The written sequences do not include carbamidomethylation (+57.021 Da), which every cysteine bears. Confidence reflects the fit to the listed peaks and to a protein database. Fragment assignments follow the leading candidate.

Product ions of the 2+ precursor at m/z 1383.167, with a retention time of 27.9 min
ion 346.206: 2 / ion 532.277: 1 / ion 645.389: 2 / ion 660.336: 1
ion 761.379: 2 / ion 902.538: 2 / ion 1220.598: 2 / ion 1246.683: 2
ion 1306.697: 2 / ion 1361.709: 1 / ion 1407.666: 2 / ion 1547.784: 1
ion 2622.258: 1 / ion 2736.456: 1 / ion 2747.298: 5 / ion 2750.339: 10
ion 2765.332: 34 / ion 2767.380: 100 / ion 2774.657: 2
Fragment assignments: y4 (532.277), y5 (660.336), y6 (761.379), b11 (1306.697), p (2765.332)
Leading candidate: YVALIDLINQYYDDFSATQQTQR 60%

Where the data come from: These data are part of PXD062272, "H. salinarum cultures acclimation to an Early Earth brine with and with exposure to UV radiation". Derived from Halobacterium salinarum NRC-1. The study tests whether acclimation of Halobacterium salinarum to Early Earth and Mars analogue brines changes cell envelope composition and affects how well envelope proteins survive UV irradiation in brine. Cell envelope extracts from control and brine-acclimated cultures were incubated in a chaotropic brine (E2), with or without UV exposure, and their proteins were profiled by LC-MS/MS. Conditions of this sample: strain: NRC-1; material: cell envelope extract; extract: cell envelope proteins, tryptic digest. Proteins were subjected to digestion with trypsin. The spectra were recorded on maXis.